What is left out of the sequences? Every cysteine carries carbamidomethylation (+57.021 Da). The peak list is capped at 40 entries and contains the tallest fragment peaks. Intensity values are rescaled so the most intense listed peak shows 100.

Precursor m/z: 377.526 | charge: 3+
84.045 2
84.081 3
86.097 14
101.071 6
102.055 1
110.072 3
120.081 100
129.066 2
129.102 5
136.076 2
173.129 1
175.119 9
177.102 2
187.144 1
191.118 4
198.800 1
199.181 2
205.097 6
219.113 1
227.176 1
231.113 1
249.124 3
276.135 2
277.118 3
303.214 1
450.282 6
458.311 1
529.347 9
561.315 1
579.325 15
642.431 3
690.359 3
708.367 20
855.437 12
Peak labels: 175.119 [y1] | 303.214 [y2] | 450.282 [y3] | 579.325 [y4] | 708.367 [y5] | 855.437 [y6] | 205.097 [b2] | 276.135 [b3] | 561.315 [y4-H2O] | 690.359 [y5-H2O] | 177.102 [a2] | 101.071 [int GA-CO] | 129.066 [int GA] | 191.118 [int AF-CO] | 219.113 [int AF] | 249.124 [int FE-CO] | 277.118 [int FE] | 84.045 [E-H2O immonium] | 84.081 [K-NH3 immonium] | 102.055 [E immonium] | 120.081 [F immonium]
Possible peptides: {"FGAFEEFKR": "99%"}
Modified residues: none
Calculated monoisotopic mass: 1129.5556 Da
Share of listed intensity explained: 82%
Stretches of unproven order: F1-G2

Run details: The analysed material came from Schistosoma mansoni. Experimental condition: material: esophageal fragment; time: adult, 45 days after mouse infection. The digestion used trypsin.